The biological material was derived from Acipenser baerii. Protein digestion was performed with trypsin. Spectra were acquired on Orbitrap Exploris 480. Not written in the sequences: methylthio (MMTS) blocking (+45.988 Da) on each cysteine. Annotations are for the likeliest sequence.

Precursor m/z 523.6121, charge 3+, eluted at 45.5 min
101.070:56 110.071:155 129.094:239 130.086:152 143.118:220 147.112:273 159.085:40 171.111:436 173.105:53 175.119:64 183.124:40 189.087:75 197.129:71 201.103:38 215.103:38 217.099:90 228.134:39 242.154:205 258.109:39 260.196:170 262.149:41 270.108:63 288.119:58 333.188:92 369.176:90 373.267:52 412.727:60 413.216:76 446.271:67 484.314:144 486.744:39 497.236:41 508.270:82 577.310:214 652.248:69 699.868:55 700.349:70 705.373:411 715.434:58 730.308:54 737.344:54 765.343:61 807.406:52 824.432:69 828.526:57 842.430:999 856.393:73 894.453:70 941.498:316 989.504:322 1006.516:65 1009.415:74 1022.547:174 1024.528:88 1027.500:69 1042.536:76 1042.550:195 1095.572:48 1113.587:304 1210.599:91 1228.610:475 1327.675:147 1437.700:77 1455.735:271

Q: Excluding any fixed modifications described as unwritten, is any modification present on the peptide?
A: Nope.

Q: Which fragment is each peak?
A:
mz,ion
175.12,y1 +R
262.15,y2 +S
333.19,y3 +A
446.27,y4 +I
577.31,y5 +M
705.37,y6 +Q
842.43,y7 +H
941.50,y8 +V
1042.55,y9 +T
1113.59,y10 +A
1228.61,y11 +D
1327.68,y12 +V
699.87,y13 2+ +A
1455.74,y14 +G
171.11,b2 +LG
242.15,b3 +A
824.43,y7-H2O
1024.53,y9-H2O
1095.57,y10-H2O
1210.60,y11-H2O
1437.70,y14-H2O
143.12,a2
215.10,internal VD
228.13,internal GAV
270.11,internal DAT-H2O
288.12,internal DAT
101.07,imm(Q)
110.07,imm(H)

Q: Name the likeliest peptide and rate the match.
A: LGAVDATVHQMIASR (99%)

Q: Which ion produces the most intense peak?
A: It is y7 at m/z 842.430: the last 7 residues (HQMIASR), charge 1+.

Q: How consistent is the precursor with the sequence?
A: theoretical_mz=523.6120; error=+0.3 ppm.

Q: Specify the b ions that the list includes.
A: b2 and b3.